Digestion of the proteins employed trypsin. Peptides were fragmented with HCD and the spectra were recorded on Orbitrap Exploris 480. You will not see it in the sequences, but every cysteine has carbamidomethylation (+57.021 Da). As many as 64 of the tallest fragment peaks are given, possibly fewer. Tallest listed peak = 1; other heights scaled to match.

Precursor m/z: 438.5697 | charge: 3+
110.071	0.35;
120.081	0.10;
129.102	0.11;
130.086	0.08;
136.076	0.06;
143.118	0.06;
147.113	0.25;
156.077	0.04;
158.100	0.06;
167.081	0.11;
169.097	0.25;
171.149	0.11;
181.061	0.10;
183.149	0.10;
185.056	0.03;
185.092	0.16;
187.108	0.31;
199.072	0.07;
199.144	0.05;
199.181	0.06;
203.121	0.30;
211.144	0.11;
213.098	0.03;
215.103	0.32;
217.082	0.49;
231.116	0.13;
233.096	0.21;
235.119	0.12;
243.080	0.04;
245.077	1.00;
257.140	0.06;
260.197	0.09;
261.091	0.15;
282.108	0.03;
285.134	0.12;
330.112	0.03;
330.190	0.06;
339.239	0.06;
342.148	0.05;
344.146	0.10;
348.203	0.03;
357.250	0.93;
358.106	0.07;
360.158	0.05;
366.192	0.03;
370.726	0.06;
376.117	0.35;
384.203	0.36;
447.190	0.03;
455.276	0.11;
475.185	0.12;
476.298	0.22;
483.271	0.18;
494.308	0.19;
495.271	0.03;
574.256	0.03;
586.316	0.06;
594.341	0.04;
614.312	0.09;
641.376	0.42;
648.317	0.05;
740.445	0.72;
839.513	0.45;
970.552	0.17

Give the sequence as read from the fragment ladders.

Precursor neutral mass is 1312.687 Da (m/z 438.5697, charge state 3+).

y ladder as read from the C-terminus, with water plus a proton (19.018) as the base:
y1 147.113: +128.095 = K
y2 260.197: +113.084 = L/I
y3 357.250: +97.053 = P
y4 494.308: +137.058 = H
y5 641.376: +147.068 = F
y6 740.445: +99.069 = V
y7 839.513: +99.068 = V
y8 970.552: +131.039 = M
From: last y ion; to: whole peptide (MH+); difference: 343.14 = a stretch that the mass alone does not identify

b ions read from the N-terminal end; the starting point is a proton (1.007):
b2 215.103: +214.096 = a mass that would fit D + V
b3 344.146: +129.043 = E
b4 475.185: +131.039 = M
b5 574.256: +99.071 = V

Sequence with mass gaps: <gap 214.096>EMVVFHPLK. L is written for L/I.

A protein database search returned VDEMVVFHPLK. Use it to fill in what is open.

VD weighs 214.095, for the gap of 214.096.
Total: 1312.685 Da calculated, 1312.687 Da from the precursor.

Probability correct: 0.99
Peaks accounted for: imm(H) 110.071, imm(F) 120.081, y1-18 129.102, y1-17 130.086, y1 147.113, VV-28 internal 171.149, PL-28 internal 183.149, a2 187.108, VV internal 199.144, MV-28 internal 203.121, PL internal 211.144, b2 215.103, DE-28 internal 217.082, MV internal 231.116, EM-28 internal 233.096, HP internal 235.119, EM-18 internal 243.080, DE internal 245.077, FH-28 internal 257.140, y2 260.197, EM internal 261.091, FH internal 285.134, y3-18 339.239, EMV-18 internal 342.148, b3 344.146, HPL internal 348.203, y3 357.250, DEM-18 internal 358.106, EMV internal 360.158, y6^2 370.726, DEM internal 376.117, VFH internal 384.203, a4 447.190, b4 475.185, y4-18 476.298, VVFH internal 483.271, y4 494.308, FHPL internal 495.271, b5 574.256, y5 641.376, y6 740.445, y7 839.513, y8 970.552